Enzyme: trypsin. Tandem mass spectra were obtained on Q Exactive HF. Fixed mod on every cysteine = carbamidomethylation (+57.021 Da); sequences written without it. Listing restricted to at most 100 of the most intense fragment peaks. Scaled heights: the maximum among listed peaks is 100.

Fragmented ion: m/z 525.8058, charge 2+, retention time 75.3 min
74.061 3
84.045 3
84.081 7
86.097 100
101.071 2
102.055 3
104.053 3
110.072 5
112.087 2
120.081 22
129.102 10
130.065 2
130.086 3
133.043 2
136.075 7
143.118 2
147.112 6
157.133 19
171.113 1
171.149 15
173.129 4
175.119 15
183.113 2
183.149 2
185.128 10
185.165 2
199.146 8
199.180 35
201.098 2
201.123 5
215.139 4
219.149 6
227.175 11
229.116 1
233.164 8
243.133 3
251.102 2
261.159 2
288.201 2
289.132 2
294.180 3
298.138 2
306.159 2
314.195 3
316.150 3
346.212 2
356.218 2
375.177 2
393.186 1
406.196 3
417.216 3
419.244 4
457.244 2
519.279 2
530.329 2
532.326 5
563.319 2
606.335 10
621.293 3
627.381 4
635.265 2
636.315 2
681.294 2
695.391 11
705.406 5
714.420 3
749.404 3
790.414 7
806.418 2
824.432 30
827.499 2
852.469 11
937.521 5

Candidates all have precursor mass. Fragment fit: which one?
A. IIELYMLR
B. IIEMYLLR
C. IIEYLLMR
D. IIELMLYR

C.

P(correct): 0.99
Assigned peaks: {"84.045": "imm. E-H2O", "86.097": "imm. L/I", "102.055": "imm. E", "104.053": "imm. M", "112.087": "imm. R-NH3", "136.075": "imm. Y", "175.119": "y1+", "199.180": "a2+", "215.139": "int(IE-CO)", "227.175": "b2+", "243.133": "int(IE)", "289.132": "y2-NH3+", "306.159": "y2+", "356.218": "b3+", "406.196": "int(IEY)", "419.244": "y3+", "519.279": "b4+", "532.326": "y4+", "695.391": "y5+", "806.418": "y6-H2O+", "824.432": "y6+", "937.521": "y7+"}